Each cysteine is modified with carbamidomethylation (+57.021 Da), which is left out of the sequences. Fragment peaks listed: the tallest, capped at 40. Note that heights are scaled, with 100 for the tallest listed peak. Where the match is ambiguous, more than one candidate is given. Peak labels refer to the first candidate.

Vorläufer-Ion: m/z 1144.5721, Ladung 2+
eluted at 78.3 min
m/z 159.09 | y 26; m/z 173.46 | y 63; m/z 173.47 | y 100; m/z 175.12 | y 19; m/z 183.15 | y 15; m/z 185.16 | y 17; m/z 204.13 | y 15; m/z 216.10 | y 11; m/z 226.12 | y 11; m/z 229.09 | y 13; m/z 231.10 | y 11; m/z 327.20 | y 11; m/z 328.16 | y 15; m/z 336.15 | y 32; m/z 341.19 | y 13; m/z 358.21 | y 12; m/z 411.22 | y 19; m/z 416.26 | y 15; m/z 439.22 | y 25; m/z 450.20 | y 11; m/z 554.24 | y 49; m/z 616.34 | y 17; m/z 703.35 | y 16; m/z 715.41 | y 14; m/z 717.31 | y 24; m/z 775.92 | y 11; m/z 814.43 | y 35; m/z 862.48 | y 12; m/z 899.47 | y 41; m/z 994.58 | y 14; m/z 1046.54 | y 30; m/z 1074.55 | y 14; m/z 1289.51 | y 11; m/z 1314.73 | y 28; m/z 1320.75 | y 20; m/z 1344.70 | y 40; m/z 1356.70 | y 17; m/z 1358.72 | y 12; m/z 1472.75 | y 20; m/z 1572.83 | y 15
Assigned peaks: 204.13 y2 +GK, 341.19 y3 +H, 703.35 y6 +NTF, 899.47 y8 +PV, 1046.54 y9 +F, 1358.72 y12 +NVV, 1472.75 y13 +N, 439.22 b4, 554.24 b5 +D, 717.31 b6 +Y, 411.22 a4, 328.16 int VNN
Ranked matches:
  [-17.0265]-QDLVDYVNNVVFPVNTFHGK	firm, 99%
Modifications: cyclisation to pyroglutamate on the N-terminus | Chemical formula: C106H154N26O31 | Mass error: +1.0 ppm | Explained intensity: 31% | Backbone bonds with an ion: 10 of 19 | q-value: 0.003 | Neutral mass: 2287.130 Da | Residues whose order the peaks leave open: Q1-V4, N9-V11, P13-V14, N15-F17, G19-K20

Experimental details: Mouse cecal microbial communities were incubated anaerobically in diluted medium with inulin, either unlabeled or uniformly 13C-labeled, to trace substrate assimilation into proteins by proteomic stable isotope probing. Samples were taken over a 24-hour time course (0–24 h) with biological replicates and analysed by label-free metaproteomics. The enzyme used for digestion was trypsin. Tandem mass spectra were obtained on Orbitrap Fusion by means of HCD fragmentation.